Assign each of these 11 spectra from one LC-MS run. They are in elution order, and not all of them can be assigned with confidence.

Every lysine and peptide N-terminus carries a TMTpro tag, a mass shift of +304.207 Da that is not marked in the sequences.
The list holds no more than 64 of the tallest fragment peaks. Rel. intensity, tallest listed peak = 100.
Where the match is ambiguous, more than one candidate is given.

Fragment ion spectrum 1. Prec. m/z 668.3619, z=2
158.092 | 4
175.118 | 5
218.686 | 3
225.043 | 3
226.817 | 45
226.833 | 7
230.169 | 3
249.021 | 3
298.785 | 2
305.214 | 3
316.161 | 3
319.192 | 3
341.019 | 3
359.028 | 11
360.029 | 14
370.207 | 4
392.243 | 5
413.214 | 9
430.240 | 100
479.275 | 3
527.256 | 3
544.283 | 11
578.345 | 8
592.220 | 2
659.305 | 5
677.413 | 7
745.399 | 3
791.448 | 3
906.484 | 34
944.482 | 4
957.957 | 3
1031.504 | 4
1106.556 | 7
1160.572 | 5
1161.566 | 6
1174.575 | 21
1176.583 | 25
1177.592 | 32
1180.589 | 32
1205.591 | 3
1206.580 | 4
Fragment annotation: y1-NH3 (158.09), y1 (175.12), tag ion (305.21), y3-NH3 (316.16), b1 (392.24), y4-NH3 (413.21), y4 (430.24), b2 (479.28), y5-H2O (527.26), b3 (578.35), y6 (659.31), b4 (677.41), b5 (791.45), b6 (906.48), y9 (944.48)
Peptide call: SSVVNN(+0.98)PTGR (about even); alternatively SSVVN(+0.98)NPTGR (less likely)
These differ only in where the modification sits.

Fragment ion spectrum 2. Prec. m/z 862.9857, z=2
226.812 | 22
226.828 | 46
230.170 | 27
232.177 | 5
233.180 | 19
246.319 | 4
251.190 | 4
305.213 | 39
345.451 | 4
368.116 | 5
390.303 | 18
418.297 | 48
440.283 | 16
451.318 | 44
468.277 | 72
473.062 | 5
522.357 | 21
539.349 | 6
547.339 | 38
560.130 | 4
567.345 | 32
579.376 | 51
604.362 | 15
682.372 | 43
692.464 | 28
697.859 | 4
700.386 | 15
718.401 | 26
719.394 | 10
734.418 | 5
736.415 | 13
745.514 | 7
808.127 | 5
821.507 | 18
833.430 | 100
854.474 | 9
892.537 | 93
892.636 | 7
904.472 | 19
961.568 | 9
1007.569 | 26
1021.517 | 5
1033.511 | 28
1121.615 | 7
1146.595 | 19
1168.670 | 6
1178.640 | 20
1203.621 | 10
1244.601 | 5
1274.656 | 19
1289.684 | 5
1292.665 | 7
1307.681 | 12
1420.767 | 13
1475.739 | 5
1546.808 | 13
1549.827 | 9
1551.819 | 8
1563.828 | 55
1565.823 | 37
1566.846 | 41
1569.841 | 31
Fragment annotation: tag ion (305.21), a1 (390.30), b1 (418.30), y1 (451.32), y2 (522.36), b2 (547.34), y3 (579.38), b3 (604.36), y4 (692.46), b4-H2O (700.39), b4 (718.40), y5 (821.51), b5 (833.43), precursor-NH3 2+ (854.47), y6 (892.54), b6 (904.47), y7 (1007.57), b7 (1033.51), y8 (1121.62), b8 (1146.60), y9 (1178.64), b9 (1203.62), b10 (1274.66), y10-H2O (1289.68), y10 (1307.68)
Peptide call: LEGNN(+0.98)AELGAK (almost certain)
Mods: deamidation on N5; Molecular formula: C62[13C]14H127N15[15N]4O25; Mass error: -1.9 ppm; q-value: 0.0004

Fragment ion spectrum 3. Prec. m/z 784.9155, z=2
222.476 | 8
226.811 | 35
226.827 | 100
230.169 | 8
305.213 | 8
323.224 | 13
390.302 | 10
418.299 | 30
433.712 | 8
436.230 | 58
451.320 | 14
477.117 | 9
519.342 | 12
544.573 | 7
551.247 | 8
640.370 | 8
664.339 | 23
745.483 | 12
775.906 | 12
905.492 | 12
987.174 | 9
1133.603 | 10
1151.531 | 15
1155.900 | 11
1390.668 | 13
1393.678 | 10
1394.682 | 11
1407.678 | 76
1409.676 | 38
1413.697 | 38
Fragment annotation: tag ion (305.21), a1 (390.30), b1 (418.30), y3 (436.23), b2 (519.34), y4 (551.25), y5 (664.34), precursor-H2O 2+ (775.91), b5 (905.49), b7 (1133.60), y9 (1151.53)
Peptide call: LTQEQ(+0.98)LDNFR (more likely than not); alternatively LTQ(+0.98)EQLDNFR (less likely)
These differ only in where the modification sits.

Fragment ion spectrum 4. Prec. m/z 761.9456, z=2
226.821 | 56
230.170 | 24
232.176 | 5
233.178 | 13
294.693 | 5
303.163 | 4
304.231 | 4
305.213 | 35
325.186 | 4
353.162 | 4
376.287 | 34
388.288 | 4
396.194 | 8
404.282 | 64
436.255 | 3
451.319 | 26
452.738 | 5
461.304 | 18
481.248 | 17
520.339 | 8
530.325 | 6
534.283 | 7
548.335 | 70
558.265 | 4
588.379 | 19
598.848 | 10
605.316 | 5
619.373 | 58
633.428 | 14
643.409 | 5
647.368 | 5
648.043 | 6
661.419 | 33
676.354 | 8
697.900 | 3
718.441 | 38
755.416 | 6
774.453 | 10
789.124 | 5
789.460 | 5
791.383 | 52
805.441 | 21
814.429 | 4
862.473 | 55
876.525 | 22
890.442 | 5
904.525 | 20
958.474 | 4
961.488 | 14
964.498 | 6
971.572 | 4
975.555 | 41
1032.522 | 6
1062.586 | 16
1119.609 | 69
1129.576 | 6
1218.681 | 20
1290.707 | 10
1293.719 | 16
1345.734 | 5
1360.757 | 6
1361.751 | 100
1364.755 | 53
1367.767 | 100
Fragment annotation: tag ion (305.21), a1 (376.29), b1 (404.28), y1 (451.32), b2 (461.30), a3 (520.34), b3-H2O (530.33), b3 (548.34), y3 (619.37), a4 (633.43), b4-H2O (643.41), b4 (661.42), b5 (718.44), y5 (862.47), a6 (876.53), b6 (904.53), b7 (975.56), y7 (1062.59), y8 (1119.61)
Peptide call: VGSLGWAN(-17.03)K (more likely than not)

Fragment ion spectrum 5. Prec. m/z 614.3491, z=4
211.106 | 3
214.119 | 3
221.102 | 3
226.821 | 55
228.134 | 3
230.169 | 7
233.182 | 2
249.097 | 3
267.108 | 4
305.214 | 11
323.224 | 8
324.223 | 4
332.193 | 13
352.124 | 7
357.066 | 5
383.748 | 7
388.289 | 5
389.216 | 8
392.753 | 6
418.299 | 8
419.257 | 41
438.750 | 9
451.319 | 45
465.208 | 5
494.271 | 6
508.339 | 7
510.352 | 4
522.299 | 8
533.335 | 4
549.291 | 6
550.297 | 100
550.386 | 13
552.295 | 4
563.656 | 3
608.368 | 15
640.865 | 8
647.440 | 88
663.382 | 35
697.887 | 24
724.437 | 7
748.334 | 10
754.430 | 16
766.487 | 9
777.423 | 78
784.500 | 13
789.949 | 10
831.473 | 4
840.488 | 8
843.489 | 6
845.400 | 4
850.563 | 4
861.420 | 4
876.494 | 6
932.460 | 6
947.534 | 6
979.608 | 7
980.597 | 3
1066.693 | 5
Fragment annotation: int(NV) (214.12), int(IN) (228.13), tag ion (305.21), y3 2+ (324.22), y4 2+ (392.75), b1 (419.26), y1 (451.32), a2 (522.30), b2 (550.30), y2 (550.39), y9 2+ (640.87), y3 (647.44), b3 (663.38), y10 2+ (697.89), y11 2+ (754.43), y4-H2O (766.49), b4 (777.42), y4 (784.50), y12 2+ (789.95), b5 (876.49), b6 (947.53)
Peptide call: NMINVALNN(-17.03)GTLQHPVK (about even); alternatively NMINVALNNGTLQ(-17.03)HPVK (less likely)
These differ only in where the modification sits.

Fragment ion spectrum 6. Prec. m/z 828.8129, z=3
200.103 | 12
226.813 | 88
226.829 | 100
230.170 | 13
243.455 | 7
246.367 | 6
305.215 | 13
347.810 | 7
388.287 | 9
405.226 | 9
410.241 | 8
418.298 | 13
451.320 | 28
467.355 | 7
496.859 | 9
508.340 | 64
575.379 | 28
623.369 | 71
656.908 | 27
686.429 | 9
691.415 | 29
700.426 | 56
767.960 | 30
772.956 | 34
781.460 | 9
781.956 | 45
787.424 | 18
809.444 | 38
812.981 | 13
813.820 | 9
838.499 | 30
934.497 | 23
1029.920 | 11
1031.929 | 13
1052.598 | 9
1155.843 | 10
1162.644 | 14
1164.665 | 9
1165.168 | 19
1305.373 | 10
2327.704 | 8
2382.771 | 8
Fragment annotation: tag ion (305.22), y4 2+ (405.23), b1 (418.30), y1 (451.32), y2 (508.34), b5 2+ (575.38), y3 (623.37), b6 2+ (656.91), b7-H2O 2+ (691.42), b7 2+ (700.43), b8-H2O 2+ (772.96), b8 2+ (781.96), y4 (809.44), b9 2+ (838.50)
Peptide call: LKGLEYSYLWN(+0.98)GK (highly likely)
Mods: deamidation on N11; Molecular formula: C99[13C]21H185N19[15N]6O30; Mass error: -3.1 ppm; Protein: ABC transporter, ATP-binding protein (lolD2, Q6MIJ0); Species: Bdellovibrio bacteriovorus

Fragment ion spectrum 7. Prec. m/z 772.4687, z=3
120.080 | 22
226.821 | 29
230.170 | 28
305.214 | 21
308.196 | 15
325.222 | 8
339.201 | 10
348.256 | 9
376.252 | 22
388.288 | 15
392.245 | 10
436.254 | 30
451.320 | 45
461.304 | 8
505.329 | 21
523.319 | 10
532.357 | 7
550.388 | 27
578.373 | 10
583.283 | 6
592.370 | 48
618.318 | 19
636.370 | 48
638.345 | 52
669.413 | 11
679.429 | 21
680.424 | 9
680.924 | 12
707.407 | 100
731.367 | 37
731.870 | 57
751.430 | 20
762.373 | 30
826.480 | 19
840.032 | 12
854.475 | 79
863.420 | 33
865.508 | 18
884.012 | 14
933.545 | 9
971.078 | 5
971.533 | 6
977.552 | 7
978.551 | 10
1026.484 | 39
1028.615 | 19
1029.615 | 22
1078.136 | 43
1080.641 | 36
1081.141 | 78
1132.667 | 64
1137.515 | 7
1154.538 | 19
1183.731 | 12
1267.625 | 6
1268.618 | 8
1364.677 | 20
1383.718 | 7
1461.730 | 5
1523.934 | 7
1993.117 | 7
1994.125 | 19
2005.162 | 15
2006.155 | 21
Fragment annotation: immonium F (120.08), tag ion (305.21), a1 (348.26), b1 (376.25), y1 (451.32), b2 (523.32), y2 (550.39), int(PGLWE) (583.28), b5 2+ (592.37), b3 (638.35), b7 2+ (669.41), y3 (679.43), b4 (751.43), y4 (865.51), y7 (1132.67), b5 (1183.73)
Peptide call: AFDIKPGLWEVK (almost certain)
Mods: only the fixed ones; Molecular formula: C92[13C]21H178N18[15N]6O26; Mass error: -1.2 ppm; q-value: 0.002; Protein: DUF3617 domain-containing protein (Bd2314, Q6MKR9); Species: Bdellovibrio bacteriovorus

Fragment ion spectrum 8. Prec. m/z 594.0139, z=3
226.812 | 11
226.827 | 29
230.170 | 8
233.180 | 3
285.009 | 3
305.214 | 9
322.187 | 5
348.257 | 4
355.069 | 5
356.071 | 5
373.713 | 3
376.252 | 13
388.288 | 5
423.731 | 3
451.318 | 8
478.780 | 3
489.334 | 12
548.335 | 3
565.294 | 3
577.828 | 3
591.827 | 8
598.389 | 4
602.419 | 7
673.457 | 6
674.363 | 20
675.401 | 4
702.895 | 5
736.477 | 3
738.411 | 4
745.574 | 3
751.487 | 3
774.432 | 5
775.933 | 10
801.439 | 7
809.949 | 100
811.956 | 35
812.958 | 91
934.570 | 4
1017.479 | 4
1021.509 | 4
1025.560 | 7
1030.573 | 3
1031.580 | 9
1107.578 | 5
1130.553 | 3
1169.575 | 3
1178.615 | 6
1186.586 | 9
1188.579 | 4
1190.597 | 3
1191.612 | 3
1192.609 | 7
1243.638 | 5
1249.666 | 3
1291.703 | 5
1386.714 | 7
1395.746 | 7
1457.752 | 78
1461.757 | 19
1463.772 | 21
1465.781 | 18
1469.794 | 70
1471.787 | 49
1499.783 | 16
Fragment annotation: tag ion (305.21), a1 (348.26), b1 (376.25), y1 (451.32), b2 (489.33), y2 (598.39), b3 (602.42), b4 (673.46), y9 2+ (702.90), b6 (934.57), y6 (1107.58), y7 (1178.62), y8 (1291.70)
Peptide call: ALIAFNPEFK and a sodium ion in place of a proton (+21.982 Da), position not fixed by the fragments (about even)

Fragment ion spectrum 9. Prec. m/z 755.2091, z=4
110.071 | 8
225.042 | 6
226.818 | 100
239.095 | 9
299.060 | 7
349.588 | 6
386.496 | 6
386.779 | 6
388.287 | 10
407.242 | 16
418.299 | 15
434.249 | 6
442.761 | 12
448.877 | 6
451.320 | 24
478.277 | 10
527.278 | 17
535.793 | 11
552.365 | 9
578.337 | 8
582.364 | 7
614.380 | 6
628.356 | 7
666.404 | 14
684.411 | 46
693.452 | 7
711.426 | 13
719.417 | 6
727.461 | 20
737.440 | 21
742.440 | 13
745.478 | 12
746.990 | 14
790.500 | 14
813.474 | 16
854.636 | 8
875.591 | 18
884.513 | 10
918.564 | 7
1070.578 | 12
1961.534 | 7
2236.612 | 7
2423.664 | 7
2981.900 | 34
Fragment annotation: b1 (418.30), y1 (451.32), y2 (552.37), b4 (742.44), y8 2+ (746.99), y9 2+ (790.50), b5 (813.47), y5 (875.59), b6 (884.51), b8 (1070.58)
Peptide call: LLD(-18.01)NAAADLAAISGQKPLITK (highly likely)
Mods: dehydration on D3; Molecular formula: C118[13C]21H236N28[15N]6O38; Mass error: -1.1 ppm; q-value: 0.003

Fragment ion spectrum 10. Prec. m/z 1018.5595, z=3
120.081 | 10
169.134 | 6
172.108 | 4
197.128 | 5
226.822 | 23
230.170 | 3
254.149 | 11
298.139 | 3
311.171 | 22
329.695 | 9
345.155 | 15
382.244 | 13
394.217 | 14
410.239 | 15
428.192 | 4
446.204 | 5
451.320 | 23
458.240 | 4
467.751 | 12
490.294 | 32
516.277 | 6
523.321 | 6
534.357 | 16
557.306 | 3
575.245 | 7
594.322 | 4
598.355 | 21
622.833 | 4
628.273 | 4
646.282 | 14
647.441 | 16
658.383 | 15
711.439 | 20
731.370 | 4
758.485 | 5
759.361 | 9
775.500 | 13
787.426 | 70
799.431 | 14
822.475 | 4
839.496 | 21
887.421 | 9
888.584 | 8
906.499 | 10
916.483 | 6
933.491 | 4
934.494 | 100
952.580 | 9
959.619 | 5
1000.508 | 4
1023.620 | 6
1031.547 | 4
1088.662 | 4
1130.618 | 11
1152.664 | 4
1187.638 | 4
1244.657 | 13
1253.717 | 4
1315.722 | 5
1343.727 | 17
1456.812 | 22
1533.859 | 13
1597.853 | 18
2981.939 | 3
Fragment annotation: immonium F (120.08), int(PV-CO) (169.13), int(PV) (197.13), int(PVG) (254.15), int(PAE) (298.14), int(PVGG) (311.17), int(PGW(+3.99)) (345.16), int(PVGGV) (410.24), int(PGW(+3.99)T) (446.20), y1 (451.32), int(IPGW(+3.99)) (458.24), b2 (490.29), int(PVGGVI) (523.32), y2-CH4SO (534.36), int(PGW(+3.99)TE) (575.25), y2 (598.36), int(PGW(+3.99)TEA) (646.28), y3-CH4SO (647.44), b4 (658.38), y3 (711.44), y4-CH4SO (775.50), b5 (787.43), y11 2+ (799.43), y4-NH3 (822.48), y4 (839.50), y5-CH4SO (888.58), a6 (906.50), b6-H2O (916.48), b6 (934.49), y5 (952.58), y6-CH4SO (959.62), y6 (1023.62), b7 (1031.55), y7-CH4SO (1088.66), b8 (1130.62), y7 (1152.66), b9 (1187.64), b10 (1244.66), y8 (1253.72), b11 (1343.73), b12 (1456.81), y11-CH4SO (1533.86), y11 (1597.85)
Peptide call: GQPAEFPVGGVIPGW(+3.99)TEALQLM(+15.99)K (highly likely)
Mods: oxidation to kynurenine on W15 and oxidation on M22; Molecular formula: C127[13C]14H223N29[15N]4O39S; Mass error: +0.5 ppm; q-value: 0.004; Protein: Peptidyl-prolyl cis-trans isomerase (fkpA, Q6MK44); Species: Bdellovibrio bacteriovorus

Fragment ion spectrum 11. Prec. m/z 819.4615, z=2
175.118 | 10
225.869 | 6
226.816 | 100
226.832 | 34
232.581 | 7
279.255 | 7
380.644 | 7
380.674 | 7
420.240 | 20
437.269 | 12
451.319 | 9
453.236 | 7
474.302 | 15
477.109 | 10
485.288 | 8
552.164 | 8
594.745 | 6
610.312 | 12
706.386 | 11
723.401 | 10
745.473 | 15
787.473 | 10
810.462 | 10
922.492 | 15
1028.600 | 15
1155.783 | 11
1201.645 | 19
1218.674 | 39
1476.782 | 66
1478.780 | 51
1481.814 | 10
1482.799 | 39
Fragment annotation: y1 (175.12), b1 (420.24), y4 (474.30), b2 (610.31), b3 (723.40), precursor-H2O 2+ (810.46), b5 (922.49), y9 (1028.60), y10-NH3 (1201.65), y10 (1218.67)
Peptide call: DW(+3.99)LQAIESVIR (highly likely)
Mods: oxidation to kynurenine on W2; Molecular formula: C67[13C]7H121N17[15N]2O22; Mass error: -1.5 ppm; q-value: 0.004

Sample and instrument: Proteolysis: trypsin. The mass spectrometer used for acquisition was Orbitrap Fusion Lumos.